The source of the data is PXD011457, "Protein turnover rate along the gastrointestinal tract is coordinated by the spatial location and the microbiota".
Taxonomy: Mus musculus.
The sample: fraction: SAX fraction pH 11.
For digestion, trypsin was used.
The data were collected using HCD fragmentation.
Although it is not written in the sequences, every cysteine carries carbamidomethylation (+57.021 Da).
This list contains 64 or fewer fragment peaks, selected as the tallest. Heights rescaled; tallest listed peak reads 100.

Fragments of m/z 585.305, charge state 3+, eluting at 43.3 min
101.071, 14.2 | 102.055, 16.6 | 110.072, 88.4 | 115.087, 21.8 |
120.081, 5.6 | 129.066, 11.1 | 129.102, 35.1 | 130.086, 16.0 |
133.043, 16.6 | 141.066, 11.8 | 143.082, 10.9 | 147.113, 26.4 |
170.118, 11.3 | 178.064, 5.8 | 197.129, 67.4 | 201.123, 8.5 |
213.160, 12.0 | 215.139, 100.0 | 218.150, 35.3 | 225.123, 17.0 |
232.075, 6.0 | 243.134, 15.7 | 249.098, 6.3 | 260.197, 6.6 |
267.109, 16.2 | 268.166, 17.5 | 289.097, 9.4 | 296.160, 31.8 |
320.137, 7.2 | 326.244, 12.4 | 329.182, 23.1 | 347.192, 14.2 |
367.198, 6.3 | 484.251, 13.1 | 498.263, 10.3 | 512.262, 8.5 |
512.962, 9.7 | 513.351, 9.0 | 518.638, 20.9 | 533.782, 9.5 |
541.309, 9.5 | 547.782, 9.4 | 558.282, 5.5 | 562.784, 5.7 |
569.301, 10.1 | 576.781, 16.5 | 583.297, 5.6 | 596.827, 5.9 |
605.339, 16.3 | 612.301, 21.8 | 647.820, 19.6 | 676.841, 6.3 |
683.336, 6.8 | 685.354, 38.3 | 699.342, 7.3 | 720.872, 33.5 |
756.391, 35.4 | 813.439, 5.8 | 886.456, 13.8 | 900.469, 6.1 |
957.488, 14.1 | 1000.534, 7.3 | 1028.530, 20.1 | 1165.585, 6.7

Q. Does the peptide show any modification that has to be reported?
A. Negative.

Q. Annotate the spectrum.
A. y1 147.113, y2 218.150, y3 347.192, y4 484.251, y6 699.342, y9²⁺ 541.309, y10²⁺ 605.339, y11²⁺ 685.354, y12²⁺ 720.872, y13²⁺ 756.391, b2 243.134, y1-H2O 129.102, y1-NH3 130.086, y2-NH3 201.123, y3-H2O 329.182, y10-NH3²⁺ 596.827, y11-NH3²⁺ 676.841, b2-H2O 225.123, b3-H2O 296.160, b4-H2O 367.198, a1 102.055, a2 215.139, internal AA-CO 115.087, internal AA 143.082, internal AC 232.075, internal HE-H2O 249.098, internal HE 267.109, internal CQ 289.097, internal CQLR 558.282, Imm-Q 101.071, Imm-H 110.072, Imm-C(cam) 133.043

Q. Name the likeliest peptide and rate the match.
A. ELAACQLRISQHEAK (confidence 99%)